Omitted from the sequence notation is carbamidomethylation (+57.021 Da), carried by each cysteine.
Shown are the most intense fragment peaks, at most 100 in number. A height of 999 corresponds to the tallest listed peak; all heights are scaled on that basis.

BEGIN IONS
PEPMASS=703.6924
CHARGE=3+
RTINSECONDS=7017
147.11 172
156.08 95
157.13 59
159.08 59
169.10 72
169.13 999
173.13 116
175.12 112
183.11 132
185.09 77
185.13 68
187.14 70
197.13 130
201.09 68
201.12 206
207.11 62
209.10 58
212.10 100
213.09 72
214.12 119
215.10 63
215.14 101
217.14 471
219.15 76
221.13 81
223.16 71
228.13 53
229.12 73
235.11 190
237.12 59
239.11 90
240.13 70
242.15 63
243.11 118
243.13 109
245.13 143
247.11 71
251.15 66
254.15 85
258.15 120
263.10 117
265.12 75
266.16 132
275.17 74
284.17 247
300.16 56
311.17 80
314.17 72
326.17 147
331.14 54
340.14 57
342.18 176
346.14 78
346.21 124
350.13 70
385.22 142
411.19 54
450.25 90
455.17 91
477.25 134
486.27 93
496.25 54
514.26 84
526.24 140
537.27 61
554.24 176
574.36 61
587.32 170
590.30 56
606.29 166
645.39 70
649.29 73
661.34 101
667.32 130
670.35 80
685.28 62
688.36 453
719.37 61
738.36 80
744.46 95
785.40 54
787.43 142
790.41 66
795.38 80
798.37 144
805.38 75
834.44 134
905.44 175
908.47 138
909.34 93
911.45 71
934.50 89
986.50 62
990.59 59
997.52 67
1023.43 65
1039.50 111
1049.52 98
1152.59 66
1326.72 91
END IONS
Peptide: VNQIGTLTETFDAIEMAQK 90%
PTMs: none
Calculated monoisotopic mass: 2108.0460 Da
Error: +4.5 ppm
Bonds covered: 10 of 18
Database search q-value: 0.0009
Source protein: Enolase (eno, O69174)
Assigned peaks:
ion	m/z
b_3+	342.18
y_8+	905.44
y_1+	147.11
y_5+	606.29
y_4+	477.25
y_3+	346.21
y_2-NH3+	258.15
b_2+	214.12
y_2+	275.17
y_7+	790.41
y_6+	719.37

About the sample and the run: This one is from Staphylococcus aureus. The digest was prepared with trypsin. What were the spectra measured on? Q Exactive HF.